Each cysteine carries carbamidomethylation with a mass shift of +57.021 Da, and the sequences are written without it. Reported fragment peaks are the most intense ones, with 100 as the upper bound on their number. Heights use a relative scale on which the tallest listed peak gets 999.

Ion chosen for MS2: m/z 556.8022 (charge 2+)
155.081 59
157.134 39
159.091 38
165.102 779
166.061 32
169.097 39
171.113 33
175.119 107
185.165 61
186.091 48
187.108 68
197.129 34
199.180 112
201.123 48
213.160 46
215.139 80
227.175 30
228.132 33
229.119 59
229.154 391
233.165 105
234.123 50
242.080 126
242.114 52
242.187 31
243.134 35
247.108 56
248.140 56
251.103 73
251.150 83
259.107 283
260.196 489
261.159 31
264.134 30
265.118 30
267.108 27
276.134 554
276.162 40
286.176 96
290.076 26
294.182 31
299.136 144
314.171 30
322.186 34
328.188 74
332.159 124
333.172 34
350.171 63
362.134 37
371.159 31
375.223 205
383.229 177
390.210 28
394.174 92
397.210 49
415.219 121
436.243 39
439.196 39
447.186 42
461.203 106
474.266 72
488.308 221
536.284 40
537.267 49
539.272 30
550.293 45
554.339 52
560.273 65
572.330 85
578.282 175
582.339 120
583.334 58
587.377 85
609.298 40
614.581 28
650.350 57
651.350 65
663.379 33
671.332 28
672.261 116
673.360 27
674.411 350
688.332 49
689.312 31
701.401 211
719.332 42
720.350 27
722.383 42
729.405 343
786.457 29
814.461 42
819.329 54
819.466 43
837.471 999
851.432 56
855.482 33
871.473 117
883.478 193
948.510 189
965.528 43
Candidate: FQYSVLDIK
Confidence: 0.99
Modifications: none
Elemental formula: C53H81N11O15
Calculated monoisotopic mass: 1111.5914 Da
Explained intensity: 39%
Backbone bonds with an ion: 7 of 8
Protein: D-aminoacyl-tRNA deacylase (dtd, O66742)
Species: Aquifex aeolicus
Precursor neutral mass: 1111.590 Da
Order not fixed by the main ion series: I8-K9
Marked peaks:
242.19 → y2-H2O
248.14 → a2
259.11 → b2-NH3
260.20 → y2
276.13 → b2
328.19 → internal VLD
332.16 → internal YSV-H2O
350.17 → internal YSV
375.22 → y3
415.22 → internal SVLD
439.20 → b3
474.27 → y8-H2O++
488.31 → y4
587.38 → y5
674.41 → y6
819.47 → y7-H2O
837.47 → y7
948.51 → y8-NH3
965.53 → y8

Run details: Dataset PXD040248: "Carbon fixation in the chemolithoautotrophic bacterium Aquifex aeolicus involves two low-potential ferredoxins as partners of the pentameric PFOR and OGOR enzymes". The biological material was derived from Aquifex aeolicus. The sample: strain: VF5; material: cells; medium: SME mineral medium with thiosulfate under H2/CO2; time: late exponential phase; extract: total protein extract (5% SDS), S-Trap digestion. Protein digestion was performed with trypsin. Acquired on Q Exactive with HCD.